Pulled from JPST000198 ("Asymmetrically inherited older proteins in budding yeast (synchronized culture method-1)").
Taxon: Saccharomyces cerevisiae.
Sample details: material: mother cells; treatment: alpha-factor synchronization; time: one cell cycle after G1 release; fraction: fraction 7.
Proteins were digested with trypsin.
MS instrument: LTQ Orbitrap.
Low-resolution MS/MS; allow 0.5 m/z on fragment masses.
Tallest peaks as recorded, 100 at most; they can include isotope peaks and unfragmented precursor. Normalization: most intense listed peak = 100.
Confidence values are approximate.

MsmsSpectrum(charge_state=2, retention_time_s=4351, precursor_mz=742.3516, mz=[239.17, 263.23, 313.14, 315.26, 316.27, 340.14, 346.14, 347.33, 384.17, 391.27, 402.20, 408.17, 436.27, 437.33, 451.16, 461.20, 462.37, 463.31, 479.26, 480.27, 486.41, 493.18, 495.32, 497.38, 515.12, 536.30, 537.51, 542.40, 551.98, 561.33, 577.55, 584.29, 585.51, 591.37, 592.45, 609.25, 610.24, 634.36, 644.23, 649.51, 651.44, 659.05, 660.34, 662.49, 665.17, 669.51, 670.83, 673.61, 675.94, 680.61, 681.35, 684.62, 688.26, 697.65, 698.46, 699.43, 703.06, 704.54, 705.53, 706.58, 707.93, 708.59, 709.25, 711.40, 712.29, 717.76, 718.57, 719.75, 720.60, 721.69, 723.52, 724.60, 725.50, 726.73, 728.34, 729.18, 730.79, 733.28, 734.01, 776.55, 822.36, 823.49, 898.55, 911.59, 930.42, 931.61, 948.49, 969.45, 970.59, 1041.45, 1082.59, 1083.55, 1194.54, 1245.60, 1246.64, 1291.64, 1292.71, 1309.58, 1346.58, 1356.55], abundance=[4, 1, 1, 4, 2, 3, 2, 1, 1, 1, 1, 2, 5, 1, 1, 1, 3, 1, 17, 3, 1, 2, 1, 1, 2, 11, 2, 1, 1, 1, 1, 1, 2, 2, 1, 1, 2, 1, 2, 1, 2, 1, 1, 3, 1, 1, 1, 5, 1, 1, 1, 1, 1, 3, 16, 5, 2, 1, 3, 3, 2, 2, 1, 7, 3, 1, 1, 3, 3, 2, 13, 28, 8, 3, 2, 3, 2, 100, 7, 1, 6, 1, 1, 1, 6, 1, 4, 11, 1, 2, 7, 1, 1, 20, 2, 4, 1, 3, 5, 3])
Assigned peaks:
  536.30 y4
  822.36 y7
  969.45 y8
  1082.59 y9
  1245.60 y10
  1346.58 y11
  239.17 b2
  515.12 b4
  662.49 b5
  948.49 b8
  1309.58 b11
  930.42 b8-H2O
  1291.64 b11-H2O
  733.28 precursor-H2O^2
  823.49 y7 13C
  931.61 b8-H2O 13C
  970.59 y8 13C
  1083.55 y9 13C
  1246.64 y10 13C
  1292.71 b11-H2O 13C
Possible identities:
1. HTYLFNGDFVDR: 99%
Elemental formula: C68H94N18O20; Theoretical neutral mass: 1482.6892 Da; Share of listed intensity explained: 46%; Backbone bonds with an ion: 7 of 11; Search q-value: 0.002; Organism: Saccharomyces cerevisiae; Neutral mass: 1482.689 Da; Stretches of unproven order: N6-D8, F9-D11